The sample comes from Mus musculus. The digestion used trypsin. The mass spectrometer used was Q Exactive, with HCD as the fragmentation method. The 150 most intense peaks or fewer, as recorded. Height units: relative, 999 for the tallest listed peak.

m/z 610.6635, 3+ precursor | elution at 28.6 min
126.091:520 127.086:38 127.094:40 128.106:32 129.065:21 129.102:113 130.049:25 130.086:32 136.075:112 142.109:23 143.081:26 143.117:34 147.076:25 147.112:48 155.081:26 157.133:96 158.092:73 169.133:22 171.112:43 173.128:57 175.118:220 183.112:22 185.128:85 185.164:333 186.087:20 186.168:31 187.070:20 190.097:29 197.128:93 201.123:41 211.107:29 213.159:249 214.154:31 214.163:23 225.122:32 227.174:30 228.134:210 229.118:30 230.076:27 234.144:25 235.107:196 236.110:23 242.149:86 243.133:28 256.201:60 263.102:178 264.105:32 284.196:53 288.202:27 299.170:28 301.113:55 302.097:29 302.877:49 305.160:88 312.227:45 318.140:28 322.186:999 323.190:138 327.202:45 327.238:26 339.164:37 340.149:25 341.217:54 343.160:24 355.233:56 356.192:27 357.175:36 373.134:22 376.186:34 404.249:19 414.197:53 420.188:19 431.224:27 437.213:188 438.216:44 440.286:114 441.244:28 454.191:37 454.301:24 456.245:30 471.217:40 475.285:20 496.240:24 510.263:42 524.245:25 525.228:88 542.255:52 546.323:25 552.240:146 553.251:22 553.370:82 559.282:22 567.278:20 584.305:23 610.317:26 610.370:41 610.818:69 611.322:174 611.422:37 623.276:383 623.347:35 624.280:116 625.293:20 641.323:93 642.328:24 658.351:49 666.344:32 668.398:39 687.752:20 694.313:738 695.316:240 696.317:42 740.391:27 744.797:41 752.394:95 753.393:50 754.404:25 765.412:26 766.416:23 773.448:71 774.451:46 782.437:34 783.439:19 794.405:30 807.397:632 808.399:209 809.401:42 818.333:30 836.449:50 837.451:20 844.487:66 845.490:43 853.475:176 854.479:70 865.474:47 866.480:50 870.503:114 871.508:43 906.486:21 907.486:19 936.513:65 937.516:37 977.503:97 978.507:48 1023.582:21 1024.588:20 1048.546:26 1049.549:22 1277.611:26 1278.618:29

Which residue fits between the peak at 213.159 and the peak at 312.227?
The spacing comes out at 99.068. That corresponds to valine (V), residue mass 99.068.

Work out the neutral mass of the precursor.
1828.969 Da; that is (m/z − 1.00728) times 3.

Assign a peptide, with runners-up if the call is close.
LVVQIDNAK(+42.01)LAADDFR
Estimated probability: 0.90
Competing matches: none found

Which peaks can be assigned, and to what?
175.118 [y1], 322.186 [y2], 437.213 [y3], 552.240 [y4], 623.276 [y5], 694.313 [y6], 807.397 [y7], 977.503 [y8], 1048.546 [y9], 1277.611 [y11], 213.159 [b2], 312.227 [b3], 440.286 [b4], 553.370 [b5], 668.398 [b6], 782.437 [b7], 853.475 [b8], 1023.582 [b9], 158.092 [y1-17], 305.160 [y2-17], 420.188 [y3-17], 765.412 [b7-17], 836.449 [b8-17], 185.164 [a2], 143.081 [int(AA)], 157.133 [int(LA-28)], 185.128 [int(LA)], 186.087 [int(NA)], 187.070 [int(AD)], 201.123 [int(ID-28)], 214.154 [int(QI-28)], 228.134 [int(VQ)], 229.118 [int(ID)], 230.076 [int(DN)], 235.107 [int(DF-28)], 242.149 [int(QI)], 256.201 [int(K(+42.01)L-28)], 263.102 [int(DF)], 284.196 [int(K(+42.01)L)], 301.113 [int(DNA)], 302.097 [int(ADD)], 327.202 [int(VVQ)], 341.217 [int(VQI)], 343.160 [int(IDN)], 355.233 [int(AK(+42.01)L)], 356.192 [int(NAK(+42.01))], 357.175 [int(QID)], 373.134 [int(AADD)], 414.197 [int(IDNA)], 456.245 [int(VQID)], 471.217 [int(QIDN)], 126.091 [immonium K(ac)-17], 143.117 [immonium K(ac)], 127.094 [immonium K(ac)-17+i], 186.168 [a2+i], 214.163 [b2+i], 236.110 [int(DF-28)+i], 264.105 [int(DF)+i], 323.190 [y2+i], 438.216 [y3+i], 624.280 [y5+i], 695.316 [y6+i], 696.317 [y6+2i], 766.416 [b7-17+i], 783.439 [b7+i], 808.399 [y7+i], 809.401 [y7+2i], 837.451 [b8-17+i], 854.479 [b8+i], 978.507 [y8+i], 1024.588 [b9+i], 1049.549 [y9+i], 1278.618 [y11+i]

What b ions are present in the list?
b2, b3, b4, b5, b6, b7, b8 and b9.

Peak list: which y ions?
y1, y2, y3, y4, y5, y6, y7, y8, y9 and y11.

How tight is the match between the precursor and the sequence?
The calculated m/z comes out at 610.6634, for an error of +0.2 ppm.